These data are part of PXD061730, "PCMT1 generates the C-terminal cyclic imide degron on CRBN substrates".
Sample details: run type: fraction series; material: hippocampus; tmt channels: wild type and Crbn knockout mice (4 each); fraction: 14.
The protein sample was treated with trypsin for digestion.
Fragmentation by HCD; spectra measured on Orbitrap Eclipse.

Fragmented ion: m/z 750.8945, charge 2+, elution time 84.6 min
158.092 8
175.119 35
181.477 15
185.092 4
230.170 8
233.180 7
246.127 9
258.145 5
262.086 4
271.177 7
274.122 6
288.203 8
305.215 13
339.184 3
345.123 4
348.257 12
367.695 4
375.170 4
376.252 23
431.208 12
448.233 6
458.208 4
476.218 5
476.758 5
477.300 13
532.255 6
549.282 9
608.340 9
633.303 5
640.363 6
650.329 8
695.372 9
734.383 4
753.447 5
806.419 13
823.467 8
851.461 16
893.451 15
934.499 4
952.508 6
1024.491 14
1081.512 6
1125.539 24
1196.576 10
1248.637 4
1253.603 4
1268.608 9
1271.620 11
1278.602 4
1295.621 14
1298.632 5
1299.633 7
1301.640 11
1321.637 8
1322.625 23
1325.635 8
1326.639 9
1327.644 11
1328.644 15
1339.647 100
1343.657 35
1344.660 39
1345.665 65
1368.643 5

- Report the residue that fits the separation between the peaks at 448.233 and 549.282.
  With a residue mass of 101.048, threonine (T) matches the gap of 101.049.

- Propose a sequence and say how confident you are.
  [TMTpro]-ATMSGVTTC[Carbamidomethyl]LR (99%)

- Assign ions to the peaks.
  175.119 (y_1), 288.203 (y_2), 448.233 (y_3), 549.282 (y_4), 650.329 (y_5), 806.419 (y_7), 893.451 (y_8), 1024.491 (y_9), 1125.539 (y_10), 376.252 (b_1), 477.300 (b_2), 608.340 (b_3), 695.372 (b_4), 851.461 (b_6), 952.508 (b_7), 158.092 (y_1-NH3), 271.177 (y_2-NH3), 431.208 (y_3-NH3), 532.255 (y_4-NH3), 633.303 (y_5-NH3), 734.383 (b_5-H2O), 934.499 (b_7-H2O), 348.257 (a_1), 823.467 (a_6), 258.145 (int GVT), 375.170 (int TC[Carbamidomethyl]L), 476.218 (int TTC[Carbamidomethyl]L), 305.215 (whole tag)